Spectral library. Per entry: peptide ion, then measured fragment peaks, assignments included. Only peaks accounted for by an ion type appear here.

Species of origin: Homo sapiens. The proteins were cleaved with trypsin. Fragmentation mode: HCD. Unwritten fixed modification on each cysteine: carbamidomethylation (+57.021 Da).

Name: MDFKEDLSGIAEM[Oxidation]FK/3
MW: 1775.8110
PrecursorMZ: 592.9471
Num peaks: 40
129.10 24 y1-H2O
130.09 2 y1-NH3
143.12 16 int GI-CO
147.11 9 y1
171.11 9 int GI
173.09 2 int AE-CO
201.09 3 int AE
219.08 7 a2
247.08 17 b2
276.17 8 y2-H2O
294.18 13 y2
321.15 6 y5²⁺
348.12 12 int AEM[Oxidation]
377.22 11 y3-CH4SO
383.66 2 b6²⁺
394.14 3 b3
405.21 3 int FKE
441.22 21 y3
503.22 2 b9-H2O²⁺
506.26 11 y9²⁺
520.24 7 int DFKE
522.24 2 b4
552.25 6 y4-H2O
570.26 26 y4
577.30 45 y5-CH4SO
641.30 100 y5
690.38 8 y6-CH4SO
692.35 2 y12²⁺
747.41 20 y7-CH4SO
754.38 12 y6
765.88 6 y13²⁺
766.30 14 b6
811.40 25 y7
823.39 6 y14²⁺
834.44 9 y8-CH4SO
879.40 9 b7
898.44 13 y8
1005.44 7 b9-H2O
1011.52 2 y9
1023.45 21 b9
Match confidence: near certain